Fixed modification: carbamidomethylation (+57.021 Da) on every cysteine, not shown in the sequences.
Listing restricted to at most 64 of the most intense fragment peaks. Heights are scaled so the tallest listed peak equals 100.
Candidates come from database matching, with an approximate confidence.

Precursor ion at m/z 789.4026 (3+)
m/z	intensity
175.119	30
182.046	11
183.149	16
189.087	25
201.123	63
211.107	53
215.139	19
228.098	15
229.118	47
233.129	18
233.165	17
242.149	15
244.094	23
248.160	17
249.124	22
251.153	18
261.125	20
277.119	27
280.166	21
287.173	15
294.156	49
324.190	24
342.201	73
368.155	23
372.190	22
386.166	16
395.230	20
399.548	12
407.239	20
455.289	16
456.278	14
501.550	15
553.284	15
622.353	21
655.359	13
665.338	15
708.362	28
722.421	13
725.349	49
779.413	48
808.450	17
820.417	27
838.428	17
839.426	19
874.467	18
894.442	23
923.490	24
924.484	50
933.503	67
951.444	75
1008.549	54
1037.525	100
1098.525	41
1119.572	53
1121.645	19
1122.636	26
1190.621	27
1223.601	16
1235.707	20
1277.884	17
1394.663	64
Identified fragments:
b2: 189.087
b3-H2O: 228.098
internal AVA: 242.149
y2: 248.160
b5-H2O: 386.166
y3: 395.230
y5: 622.353
y7: 808.450
y8: 923.490
y9: 1037.525
y10: 1223.601
y12: 1394.663
Best match: STGSAVAATLLGNWNDSVNLFTK [good, 90%]
Modified residues: none | Elemental formula: C104H164N28O35 | Bonds covered: 9 of 22 | Observed mass: 2365.186 Da

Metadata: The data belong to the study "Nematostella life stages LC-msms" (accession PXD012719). The sample comes from Nematostella vectensis. Protease for the digest: trypsin. Instrument for these spectra: Q Exactive. Peaks come from MaxQuant's processed lists, in which most multiply charged fragments are given as 1+.